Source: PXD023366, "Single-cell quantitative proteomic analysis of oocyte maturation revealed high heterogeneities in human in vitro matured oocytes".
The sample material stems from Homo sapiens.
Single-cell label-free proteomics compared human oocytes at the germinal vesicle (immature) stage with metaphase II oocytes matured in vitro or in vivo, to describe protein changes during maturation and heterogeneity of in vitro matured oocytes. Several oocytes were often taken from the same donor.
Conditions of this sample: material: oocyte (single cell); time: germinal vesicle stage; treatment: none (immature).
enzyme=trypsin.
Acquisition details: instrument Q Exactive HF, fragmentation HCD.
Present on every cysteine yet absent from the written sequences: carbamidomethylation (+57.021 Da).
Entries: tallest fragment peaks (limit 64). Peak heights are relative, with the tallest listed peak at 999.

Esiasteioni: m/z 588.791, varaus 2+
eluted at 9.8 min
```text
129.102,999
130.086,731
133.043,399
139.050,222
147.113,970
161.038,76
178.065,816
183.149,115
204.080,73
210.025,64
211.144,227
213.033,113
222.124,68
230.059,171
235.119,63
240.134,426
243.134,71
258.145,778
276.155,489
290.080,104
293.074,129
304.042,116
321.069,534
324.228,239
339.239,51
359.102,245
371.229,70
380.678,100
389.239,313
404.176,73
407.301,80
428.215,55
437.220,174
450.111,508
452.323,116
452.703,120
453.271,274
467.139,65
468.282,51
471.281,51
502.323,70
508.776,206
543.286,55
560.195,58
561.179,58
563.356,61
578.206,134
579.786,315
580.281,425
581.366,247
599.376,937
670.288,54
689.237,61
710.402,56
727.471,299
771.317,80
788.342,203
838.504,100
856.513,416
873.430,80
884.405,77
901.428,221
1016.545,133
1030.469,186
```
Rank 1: CCEKPLLEK (prob. 99%)
PTMs: only the fixed ones; Chemical formula: C49H85N13O16S2; Share of listed intensity explained: 77%; Cleavages seen: 8 of 8; Taxon: Homo sapiens; Termini: one end was not made by the enzyme; Residues whose order the peaks leave open: none
Peak labels:
```text
129.102,999 [y1-H2O]
130.086,731 [y1-NH3]
133.043,399 [a1]
139.050,222 [none]
147.113,970 [y1]
161.038,76 [none]
178.065,816 [none]
183.149,115 [internal PL-CO]
204.080,73 [none]
210.025,64 [none]
211.144,227 [internal PL]
213.033,113 [none]
222.124,68 [none]
230.059,171 [none]
235.119,63 [none]
240.134,426 [none]
243.134,71 [internal LE]
258.145,778 [y2-H2O]
276.155,489 [y2]
290.080,104 [internal CE]
293.074,129 [a2]
304.042,116 [none]
321.069,534 [b2]
324.228,239 [internal PLL]
339.239,51 [internal KPL]
359.102,245 [none]
371.229,70 [y3-H2O]
380.678,100 [none]
389.239,313 [y3]
404.176,73 [none]
407.301,80 [none]
428.215,55 [none]
437.220,174 [none]
450.111,508 [b3]
452.323,116 [internal KPLL]
452.703,120 [none]
453.271,274 [internal PLLE]
467.139,65 [none]
468.282,51 [internal EKPL]
471.281,51 [none]
502.323,70 [y4]
508.776,206 [y8^2+]
543.286,55 [none]
560.195,58 [b4-H2O]
561.179,58 [b4-NH3]
563.356,61 [none]
578.206,134 [b4]
579.786,315 [precursor-H2O^2+]
580.281,425 [precursor-NH3^2+]
581.366,247 [y5-H2O]
599.376,937 [y5]
670.288,54 [none]
689.237,61 [none]
710.402,56 [none]
727.471,299 [y6]
771.317,80 [b6-NH3]
788.342,203 [b6]
838.504,100 [y7-H2O]
856.513,416 [y7]
873.430,80 [a7]
884.405,77 [b7-NH3]
901.428,221 [b7]
1016.545,133 [y8]
1030.469,186 [b8]
```